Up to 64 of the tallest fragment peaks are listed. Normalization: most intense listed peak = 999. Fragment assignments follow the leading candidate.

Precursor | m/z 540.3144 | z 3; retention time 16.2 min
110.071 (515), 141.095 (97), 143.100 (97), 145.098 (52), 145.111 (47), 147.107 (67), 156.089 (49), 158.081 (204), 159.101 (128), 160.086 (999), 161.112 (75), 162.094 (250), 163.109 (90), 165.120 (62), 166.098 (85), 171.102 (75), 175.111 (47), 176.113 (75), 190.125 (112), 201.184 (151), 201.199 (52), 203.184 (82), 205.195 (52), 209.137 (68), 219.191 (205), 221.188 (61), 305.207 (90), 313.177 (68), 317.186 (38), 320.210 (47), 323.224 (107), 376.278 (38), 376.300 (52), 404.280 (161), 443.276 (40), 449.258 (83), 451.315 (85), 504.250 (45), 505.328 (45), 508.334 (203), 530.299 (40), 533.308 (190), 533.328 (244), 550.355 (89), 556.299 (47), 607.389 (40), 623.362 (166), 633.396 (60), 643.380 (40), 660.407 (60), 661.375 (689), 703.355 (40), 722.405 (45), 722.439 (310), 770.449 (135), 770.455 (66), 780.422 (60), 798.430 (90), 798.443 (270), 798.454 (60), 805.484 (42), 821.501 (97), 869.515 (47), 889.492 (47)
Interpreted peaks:
imm H: 110.07
b(1): 404.28
b(5)^2: 449.26
y(1): 451.32
a(2): 505.33
y(2): 508.33
b(2): 533.33
b(7)^2: 556.30
y(3): 623.36
a(3): 633.40
b(3)-18: 643.38
b(3): 661.38
y(4): 722.44
a(4): 770.45
b(4)-18: 780.42
b(4): 798.44
y(5): 821.50
Best match: (+304.21)-VEQHVVDGK(+304.21)
Estimated probability: 99%
Modified residues: an iTRAQ 8-plex tag on the N-terminus and an iTRAQ 8-plex tag on K9
Precursor mass error: -5.3 ppm
Intensity explained: 41%
Cleavages seen: 8 of 8
Protein: RNA-splicing ligase RtcB homolog (Rtcb, Q99LF4)
Residues: 358-366
Species: Mus musculus
Order not fixed by the main ion series: none

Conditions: Taxonomy: Mus musculus. Experimental condition: material: cultured fibroblast cells; time: 24 h treatment; medium: DMEM with 10% fetal bovine serum; mixed in run: normal NIH-3T3 and Ras-transformed NIH-3T3 cells treated with vehicle (DMSO), geldanamycin, PU-H71 or pochoxime A. The digesting enzyme was trypsin. Note that the instrument was TripleTOF 5600.